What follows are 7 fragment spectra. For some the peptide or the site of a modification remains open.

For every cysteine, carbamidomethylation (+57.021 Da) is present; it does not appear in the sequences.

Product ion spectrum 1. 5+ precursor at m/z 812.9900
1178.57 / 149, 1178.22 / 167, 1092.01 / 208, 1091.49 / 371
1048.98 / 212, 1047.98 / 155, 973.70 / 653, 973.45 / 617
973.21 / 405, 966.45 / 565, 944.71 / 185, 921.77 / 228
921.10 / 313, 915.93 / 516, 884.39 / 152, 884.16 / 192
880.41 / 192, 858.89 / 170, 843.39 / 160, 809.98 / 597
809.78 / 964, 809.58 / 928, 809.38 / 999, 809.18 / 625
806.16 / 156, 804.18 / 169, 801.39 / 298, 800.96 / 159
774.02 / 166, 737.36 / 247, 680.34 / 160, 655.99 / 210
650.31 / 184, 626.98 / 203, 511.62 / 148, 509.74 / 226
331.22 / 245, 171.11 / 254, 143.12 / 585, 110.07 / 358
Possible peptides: {"AVNDKYGIENGHVETIHSYTNDQNLIDNYHSADRR selected as M+2": 0.55, "AVNDKYGIEN(deam)GHVETIHSYTNDQNLIDNYHSADRR selected as M+1": 0.30, "AVN(deam)DKYGIENGHVETIHSYTNDQNLIDNYHSADRR selected as M+1": 0.05}
The 1 Da shift has two readings: isotope or deamidation.
Fragment assignments under the best match:
1178.57 / 149 = ?, 1178.22 / 167 = ?, 1092.01 / 208 = ?, 1091.49 / 371 = y18²⁺
1048.98 / 212 = ?, 1047.98 / 155 = y17²⁺, 973.70 / 653 = ?, 973.45 / 617 = b9-NH3
973.21 / 405 = ?, 966.45 / 565 = y16²⁺, 944.71 / 185 = ?, 921.77 / 228 = ?
921.10 / 313 = y23³⁺, 915.93 / 516 = y15²⁺, 884.39 / 152 = ?, 884.16 / 192 = ?
880.41 / 192 = ?, 858.89 / 170 = ?, 843.39 / 160 = ?, 809.98 / 597 = ?
809.78 / 964 = precursor-NH3⁵⁺ iso3, 809.58 / 928 = precursor-NH3⁵⁺ iso2, 809.38 / 999 = precursor-NH3⁵⁺ iso1, 809.18 / 625 = precursor-NH3⁵⁺
806.16 / 156 = ?, 804.18 / 169 = ?, 801.39 / 298 = y13²⁺, 800.96 / 159 = ?
774.02 / 166 = ?, 737.36 / 247 = y12²⁺, 680.34 / 160 = y11²⁺, 655.99 / 210 = ?
650.31 / 184 = ?, 626.98 / 203 = ?, 511.62 / 148 = ?, 509.74 / 226 = y8²⁺
331.22 / 245 = y2, 171.11 / 254 = b2, 143.12 / 585 = a2, 110.07 / 358 = imm(H)

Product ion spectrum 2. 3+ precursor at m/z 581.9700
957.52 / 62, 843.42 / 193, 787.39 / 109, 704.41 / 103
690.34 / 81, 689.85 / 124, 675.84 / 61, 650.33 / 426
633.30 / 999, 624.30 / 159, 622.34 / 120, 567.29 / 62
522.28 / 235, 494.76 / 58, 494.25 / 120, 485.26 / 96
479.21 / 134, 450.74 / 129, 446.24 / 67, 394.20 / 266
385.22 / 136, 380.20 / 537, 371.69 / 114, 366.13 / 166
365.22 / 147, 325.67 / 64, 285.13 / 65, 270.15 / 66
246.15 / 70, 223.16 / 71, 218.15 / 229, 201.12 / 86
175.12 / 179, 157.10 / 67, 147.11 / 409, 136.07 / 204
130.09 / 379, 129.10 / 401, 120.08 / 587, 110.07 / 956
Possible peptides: {"IRDHQHLSYDLFAK selected as M+1": 0.99}
Theoretical neutral mass: 1741.8900 Da
Cleavages seen: 10 of 13
Residues the ladder does not order: I1-D3, Y9-D10
Fragment assignments:
957.52 / 62 = ?, 843.42 / 193 = y7, 787.39 / 109 = b6, 704.41 / 103 = ?
690.34 / 81 = ?, 689.85 / 124 = b11²⁺, 675.84 / 61 = ?, 650.33 / 426 = b5
633.30 / 999 = b10²⁺, 624.30 / 159 = b10-H2O²⁺, 622.34 / 120 = a5, 567.29 / 62 = b9-NH3²⁺
522.28 / 235 = b4, 494.76 / 58 = ?, 494.25 / 120 = b8²⁺, 485.26 / 96 = b8-H2O²⁺
479.21 / 134 = int. LSYD, 450.74 / 129 = b7²⁺, 446.24 / 67 = ?, 394.20 / 266 = b6²⁺
385.22 / 136 = b3, 380.20 / 537 = ?, 371.69 / 114 = ?, 366.13 / 166 = int. SYD
365.22 / 147 = y3, 325.67 / 64 = b5²⁺, 285.13 / 65 = ?, 270.15 / 66 = ?
246.15 / 70 = ?, 223.16 / 71 = ?, 218.15 / 229 = y2, 201.12 / 86 = y2-NH3
175.12 / 179 = ?, 157.10 / 67 = ?, 147.11 / 409 = y1, 136.07 / 204 = imm(Y)
130.09 / 379 = y1-NH3, 129.10 / 401 = y1-H2O, 120.08 / 587 = imm(F), 110.07 / 956 = imm(H)

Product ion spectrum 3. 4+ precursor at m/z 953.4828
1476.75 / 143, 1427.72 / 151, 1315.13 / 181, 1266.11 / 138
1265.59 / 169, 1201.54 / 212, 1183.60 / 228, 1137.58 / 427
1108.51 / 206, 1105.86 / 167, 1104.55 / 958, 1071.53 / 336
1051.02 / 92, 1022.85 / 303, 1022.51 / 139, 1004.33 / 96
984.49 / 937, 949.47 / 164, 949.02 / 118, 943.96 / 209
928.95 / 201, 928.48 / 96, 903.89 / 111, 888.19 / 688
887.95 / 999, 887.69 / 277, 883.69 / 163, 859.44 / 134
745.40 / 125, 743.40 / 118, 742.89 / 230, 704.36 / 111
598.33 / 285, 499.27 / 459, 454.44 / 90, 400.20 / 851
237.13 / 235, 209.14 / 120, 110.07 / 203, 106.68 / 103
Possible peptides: {"VYHVVFNPPKVEGKDDVTGEDLAIRPDDEEATVR selected as M+1": 0.90}
Theoretical neutral mass: 3808.8908 Da
Cleavages seen: 13 of 33
Residues the ladder does not order: V1-Y2, P9-K10, E12-K14, D15-V17, T18-D21, L22-D28, E29-R34
Fragment assignments:
1476.75 / 143 = ?, 1427.72 / 151 = y26²⁺, 1315.13 / 181 = y24²⁺, 1266.11 / 138 = ?
1265.59 / 169 = y23²⁺, 1201.54 / 212 = ?, 1183.60 / 228 = ?, 1137.58 / 427 = y31³⁺
1108.51 / 206 = y20²⁺, 1105.86 / 167 = ?, 1104.55 / 958 = y30³⁺, 1071.53 / 336 = y29³⁺
1051.02 / 92 = ?, 1022.85 / 303 = y28³⁺ iso1, 1022.51 / 139 = y28³⁺, 1004.33 / 96 = ?
984.49 / 937 = y27³⁺, 949.47 / 164 = ?, 949.02 / 118 = ?, 943.96 / 209 = y17²⁺
928.95 / 201 = ?, 928.48 / 96 = ?, 903.89 / 111 = ?, 888.19 / 688 = y32⁴⁺ iso2
887.95 / 999 = y32⁴⁺ iso1, 887.69 / 277 = y32⁴⁺, 883.69 / 163 = ?, 859.44 / 134 = b7
745.40 / 125 = b6, 743.40 / 118 = ?, 742.89 / 230 = y13²⁺, 704.36 / 111 = y6
598.33 / 285 = b5, 499.27 / 459 = b4, 454.44 / 90 = ?, 400.20 / 851 = b3
237.13 / 235 = int. HV, 209.14 / 120 = int. HV-CO, 110.07 / 203 = imm(H), 106.68 / 103 = ?

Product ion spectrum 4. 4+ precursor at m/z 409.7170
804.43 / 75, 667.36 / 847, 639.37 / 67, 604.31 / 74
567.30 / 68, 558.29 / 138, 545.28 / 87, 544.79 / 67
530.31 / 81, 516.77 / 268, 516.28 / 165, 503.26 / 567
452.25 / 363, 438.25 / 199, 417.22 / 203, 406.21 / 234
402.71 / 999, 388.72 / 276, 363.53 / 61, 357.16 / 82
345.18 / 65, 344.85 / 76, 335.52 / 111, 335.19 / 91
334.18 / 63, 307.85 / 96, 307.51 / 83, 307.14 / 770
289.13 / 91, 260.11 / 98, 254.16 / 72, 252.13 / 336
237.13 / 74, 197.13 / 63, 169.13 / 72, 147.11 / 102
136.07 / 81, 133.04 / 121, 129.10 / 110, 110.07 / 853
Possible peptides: {"RPYIHHVQ(deam)TPVCK": 0.55, "RPYIHHVQTPVCK selected as M+1": 0.45}
The 1 Da shift has two readings: isotope or deamidation.
Fragment assignments under the best match:
804.43 / 75 = b6, 667.36 / 847 = b5, 639.37 / 67 = a5, 604.31 / 74 = y5
567.30 / 68 = b9²⁺, 558.29 / 138 = b9-H2O²⁺, 545.28 / 87 = ?, 544.79 / 67 = ?
530.31 / 81 = b4, 516.77 / 268 = b8²⁺, 516.28 / 165 = ?, 503.26 / 567 = y4
452.25 / 363 = b7²⁺, 438.25 / 199 = ?, 417.22 / 203 = b3, 406.21 / 234 = y3
402.71 / 999 = b6²⁺, 388.72 / 276 = ?, 363.53 / 61 = ?, 357.16 / 82 = int. PVC
345.18 / 65 = ?, 344.85 / 76 = b8³⁺, 335.52 / 111 = ?, 335.19 / 91 = ?
334.18 / 63 = b5²⁺, 307.85 / 96 = ?, 307.51 / 83 = ?, 307.14 / 770 = y2
289.13 / 91 = y2-H2O, 260.11 / 98 = int. VC, 254.16 / 72 = b2, 252.13 / 336 = y4²⁺
237.13 / 74 = b2-NH3, 197.13 / 63 = int. PV, 169.13 / 72 = int. PV-CO, 147.11 / 102 = y1
136.07 / 81 = imm(Y), 133.04 / 121 = imm(C(cam)), 129.10 / 110 = y1-H2O, 110.07 / 853 = imm(H)

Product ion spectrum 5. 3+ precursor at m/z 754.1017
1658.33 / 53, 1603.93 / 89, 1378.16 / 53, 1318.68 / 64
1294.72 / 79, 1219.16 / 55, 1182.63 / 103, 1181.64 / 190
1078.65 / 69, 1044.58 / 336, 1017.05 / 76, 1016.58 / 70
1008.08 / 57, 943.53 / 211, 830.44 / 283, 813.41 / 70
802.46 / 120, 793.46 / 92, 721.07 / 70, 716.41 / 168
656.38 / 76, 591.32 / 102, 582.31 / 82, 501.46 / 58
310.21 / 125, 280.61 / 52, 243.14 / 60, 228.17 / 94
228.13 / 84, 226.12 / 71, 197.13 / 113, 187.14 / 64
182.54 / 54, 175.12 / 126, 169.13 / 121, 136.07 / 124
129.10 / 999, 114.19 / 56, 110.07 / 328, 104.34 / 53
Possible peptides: {"VKADNKPVLLHTLNGSGLAVGR selected as M+1": 0.90}
Theoretical neutral mass: 2258.2859 Da
Cleavages seen: 9 of 21
Residues the ladder does not order: V1-K2, A3-K6, P7-L9, G15-G21
Fragment assignments:
1658.33 / 53 = ?, 1603.93 / 89 = y16, 1378.16 / 53 = ?, 1318.68 / 64 = ?
1294.72 / 79 = y13, 1219.16 / 55 = ?, 1182.63 / 103 = ?, 1181.64 / 190 = y12
1078.65 / 69 = b10, 1044.58 / 336 = y11, 1017.05 / 76 = ?, 1016.58 / 70 = y20²⁺
1008.08 / 57 = ?, 943.53 / 211 = y10, 830.44 / 283 = y9, 813.41 / 70 = y9-NH3
802.46 / 120 = y16²⁺, 793.46 / 92 = y16-H2O²⁺, 721.07 / 70 = ?, 716.41 / 168 = y8
656.38 / 76 = b6, 591.32 / 102 = y12²⁺, 582.31 / 82 = y12-H2O²⁺, 501.46 / 58 = ?
310.21 / 125 = int. PVL, 280.61 / 52 = ?, 243.14 / 60 = ?, 228.17 / 94 = b2
228.13 / 84 = int. LN, 226.12 / 71 = ?, 197.13 / 113 = int. PV, 187.14 / 64 = ?
182.54 / 54 = ?, 175.12 / 126 = y1, 169.13 / 121 = int. PV-CO, 136.07 / 124 = ?
129.10 / 999 = ?, 114.19 / 56 = ?, 110.07 / 328 = imm(H), 104.34 / 53 = ?

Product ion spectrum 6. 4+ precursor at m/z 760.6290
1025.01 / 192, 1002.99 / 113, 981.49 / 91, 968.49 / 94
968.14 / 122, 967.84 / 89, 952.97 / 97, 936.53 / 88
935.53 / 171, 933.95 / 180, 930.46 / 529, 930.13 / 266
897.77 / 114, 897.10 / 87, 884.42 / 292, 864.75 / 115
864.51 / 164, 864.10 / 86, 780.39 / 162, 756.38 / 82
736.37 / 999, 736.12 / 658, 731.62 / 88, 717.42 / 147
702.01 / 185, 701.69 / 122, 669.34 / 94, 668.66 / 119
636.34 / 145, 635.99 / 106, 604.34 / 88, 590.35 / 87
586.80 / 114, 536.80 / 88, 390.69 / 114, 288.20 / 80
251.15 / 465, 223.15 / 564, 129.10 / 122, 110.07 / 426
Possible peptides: {"HIVVKDEDVHVYKDCEHAFINTLTR selected as M+1": 0.99}
Theoretical neutral mass: 3037.5080 Da
Cleavages seen: 13 of 24
Residues the ladder does not order: K5-D8, Y12-E16, N21-R25
Fragment assignments:
1025.01 / 192 = ?, 1002.99 / 113 = ?, 981.49 / 91 = ?, 968.49 / 94 = ?
968.14 / 122 = ?, 967.84 / 89 = y24³⁺, 952.97 / 97 = ?, 936.53 / 88 = ?
935.53 / 171 = y8, 933.95 / 180 = y15²⁺, 930.46 / 529 = y23³⁺ iso1, 930.13 / 266 = y23³⁺
897.77 / 114 = ?, 897.10 / 87 = y22³⁺, 884.42 / 292 = y14²⁺, 864.75 / 115 = ?
864.51 / 164 = y7, 864.10 / 86 = y21³⁺, 780.39 / 162 = ?, 756.38 / 82 = ?
736.37 / 999 = ?, 736.12 / 658 = ?, 731.62 / 88 = ?, 717.42 / 147 = y6
702.01 / 185 = b17³⁺, 701.69 / 122 = y17³⁺, 669.34 / 94 = ?, 668.66 / 119 = y16³⁺
636.34 / 145 = b11²⁺, 635.99 / 106 = ?, 604.34 / 88 = y5, 590.35 / 87 = ?
586.80 / 114 = b10²⁺, 536.80 / 88 = y9²⁺, 390.69 / 114 = ?, 288.20 / 80 = ?
251.15 / 465 = b2, 223.15 / 564 = a2, 129.10 / 122 = ?, 110.07 / 426 = imm(H)

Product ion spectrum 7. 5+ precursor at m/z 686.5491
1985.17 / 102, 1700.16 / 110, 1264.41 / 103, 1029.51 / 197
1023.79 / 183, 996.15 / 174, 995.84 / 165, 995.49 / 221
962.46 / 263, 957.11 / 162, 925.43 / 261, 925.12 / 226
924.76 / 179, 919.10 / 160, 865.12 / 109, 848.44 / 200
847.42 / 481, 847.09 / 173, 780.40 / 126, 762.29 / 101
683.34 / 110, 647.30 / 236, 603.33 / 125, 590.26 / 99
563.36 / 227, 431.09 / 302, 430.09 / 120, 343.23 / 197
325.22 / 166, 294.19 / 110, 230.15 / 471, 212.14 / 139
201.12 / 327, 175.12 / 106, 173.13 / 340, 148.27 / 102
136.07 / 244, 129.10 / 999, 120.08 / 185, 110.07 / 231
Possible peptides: {"TKITVLPRPSLDYTSQTHGNQQDSLESHFK selected as M+1": 0.55, "TKITVLPRPSLDYTSQTHGN(deam)QQDSLESHFK": 0.20, "TKITVLPRPSLDYTSQ(deam)THGNQQDSLESHFK": 0.05, "TKITVLPRPSLDYTSQTHGNQ(deam)QDSLESHFK": 0.05}
The 1 Da shift has two readings: isotope or deamidation.
Fragment assignments under the best match:
1985.17 / 102 = ?, 1700.16 / 110 = ?, 1264.41 / 103 = ?, 1029.51 / 197 = ?
1023.79 / 183 = ?, 996.15 / 174 = ?, 995.84 / 165 = ?, 995.49 / 221 = y26³⁺
962.46 / 263 = y8, 957.11 / 162 = ?, 925.43 / 261 = ?, 925.12 / 226 = ?
924.76 / 179 = y24³⁺, 919.10 / 160 = ?, 865.12 / 109 = ?, 848.44 / 200 = ?
847.42 / 481 = y7, 847.09 / 173 = ?, 780.40 / 126 = ?, 762.29 / 101 = ?
683.34 / 110 = ?, 647.30 / 236 = y5, 603.33 / 125 = ?, 590.26 / 99 = ?
563.36 / 227 = ?, 431.09 / 302 = ?, 430.09 / 120 = ?, 343.23 / 197 = b3
325.22 / 166 = b3-H2O, 294.19 / 110 = y2, 230.15 / 471 = b2, 212.14 / 139 = b2-H2O
201.12 / 327 = ?, 175.12 / 106 = ?, 173.13 / 340 = ?, 148.27 / 102 = ?
136.07 / 244 = imm(Y), 129.10 / 999 = y1-H2O, 120.08 / 185 = imm(F), 110.07 / 231 = imm(H)

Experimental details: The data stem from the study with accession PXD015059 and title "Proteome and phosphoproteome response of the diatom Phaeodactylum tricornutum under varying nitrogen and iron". The diatom Phaeodactylum tricornutum was grown under varying iron levels over a diel cycle, or under short-term nitrogen changes with different nitrogen sources. The proteome and phosphoproteome were profiled with iTRAQ labelling to find phosphorylation changes tied to nutrient status. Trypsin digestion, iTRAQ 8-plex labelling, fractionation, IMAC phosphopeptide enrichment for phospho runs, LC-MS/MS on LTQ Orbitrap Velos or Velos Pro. Experimental condition: organism: Phaeodactylum tricornutum; material: cells. Protein cleavage by trypsin. Mass spectrometer: LTQ Orbitrap Velos.